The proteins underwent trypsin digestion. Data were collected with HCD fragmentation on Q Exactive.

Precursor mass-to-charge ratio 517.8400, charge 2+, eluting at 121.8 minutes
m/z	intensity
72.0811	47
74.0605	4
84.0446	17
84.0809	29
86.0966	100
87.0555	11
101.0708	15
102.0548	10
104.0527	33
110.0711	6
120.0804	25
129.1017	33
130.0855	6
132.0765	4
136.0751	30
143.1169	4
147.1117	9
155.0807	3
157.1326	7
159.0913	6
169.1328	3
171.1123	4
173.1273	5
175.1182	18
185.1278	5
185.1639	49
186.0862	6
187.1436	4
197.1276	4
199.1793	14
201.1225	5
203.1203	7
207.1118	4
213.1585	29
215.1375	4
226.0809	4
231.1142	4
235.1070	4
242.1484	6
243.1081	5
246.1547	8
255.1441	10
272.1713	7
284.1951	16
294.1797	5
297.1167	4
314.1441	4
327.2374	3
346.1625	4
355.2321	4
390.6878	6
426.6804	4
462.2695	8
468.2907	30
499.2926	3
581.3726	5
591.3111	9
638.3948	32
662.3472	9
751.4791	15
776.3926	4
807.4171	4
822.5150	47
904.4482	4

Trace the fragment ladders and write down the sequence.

Taking the precursor at m/z 517.8400 with its charge of 2+, we get a neutral mass of 1033.665 Da.

y series read C-terminus first; origin at water plus a proton (19.018):
y1 175.1182: +156.1004 = R
y2 272.1713: +97.0531 = P
y4 468.2907: +196.1194 = tentatively P + V, order unknown
y5 581.3726: +113.0819 = L/I
y6 638.3948: +57.0222 = G
y7 751.4791: +113.0843 = L/I
y8 822.5150: +71.0359 = A
Gap between the last y ion and the whole peptide (MH+): 212.16 = tentatively L/I + V, order unknown

b series, read from the N-terminus, beginning at a proton (1.007):
b2 213.1585: +212.1512 = tentatively L/I + V, order unknown
b3 284.1951: +71.0366 = A

These singly charged ions give only part of the sequence: [212.1512 Da]ALGL[196.1194 Da]PR. Read L as L or I.

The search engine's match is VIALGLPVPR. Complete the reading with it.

212.1512 = VI (calculated 212.152)
196.1194 = PV (calculated 196.121)
Peptide mass: 1033.665 Da (calculated).

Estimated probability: 0.99
Identified fragments: 72.0811 imm(V), 86.0966 imm(L/I), 143.1169 internal LG-CO, 157.1326 internal IA-CO, 169.1328 internal PV-CO, 171.1123 internal LG, 175.1182 y1, 185.1278 internal IA, 185.1639 a2, 197.1276 internal PV, 213.1585 b2, 242.1484 internal ALG, 255.1441 y2-NH3, 272.1713 y2, 284.1951 b3, 294.1797 internal PVP, 355.2321 internal IALG, 468.2907 y4, 581.3726 y5, 638.3948 y6, 751.4791 y7, 822.5150 y8